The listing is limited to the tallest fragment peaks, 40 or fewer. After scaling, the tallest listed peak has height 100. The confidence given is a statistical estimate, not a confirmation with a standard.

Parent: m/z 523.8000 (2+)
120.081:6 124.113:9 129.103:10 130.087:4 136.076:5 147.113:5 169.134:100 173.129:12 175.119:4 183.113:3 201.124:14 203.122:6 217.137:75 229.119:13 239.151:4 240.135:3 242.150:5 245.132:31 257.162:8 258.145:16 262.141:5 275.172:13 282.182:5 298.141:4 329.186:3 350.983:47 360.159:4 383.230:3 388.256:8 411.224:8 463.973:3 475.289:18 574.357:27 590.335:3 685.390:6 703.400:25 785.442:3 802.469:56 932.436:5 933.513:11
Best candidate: IMVEVSLQK
Estimated confidence: confident
Runners-up: none close
Molecular formula: C46H83N11O14S; Calculated monoisotopic mass: 1045.5842 Da; Precursor mass error: +1.2 ppm; Cleavages seen: 8 of 8; Protein's organism: Homo sapiens; Neutral mass: 1045.585 Da
Peak assignments: [(217.137, "a2+"), (802.469, "y7+"), (245.132, "b2+"), (574.357, "y5+"), (703.400, "y6+"), (475.289, "y4+"), (258.145, "y2-NH3+"), (201.124, "int SL"), (229.119, "int VE"), (275.172, "y2+"), (173.129, "int SL-CO"), (933.513, "y8+"), (129.103, "y1-H2O+"), (257.162, "y2-H2O+"), (388.256, "y3+"), (685.390, "y6-H2O+"), (242.150, "int LQ"), (147.113, "y1+"), (130.087, "y1-NH3+"), (360.159, "int MVE"), (785.442, "y7-NH3+"), (183.113, "int SL-H2O")]

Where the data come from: The sample under study is from Homo sapiens. Digested with trypsin. Precursors were fragmented using HCD.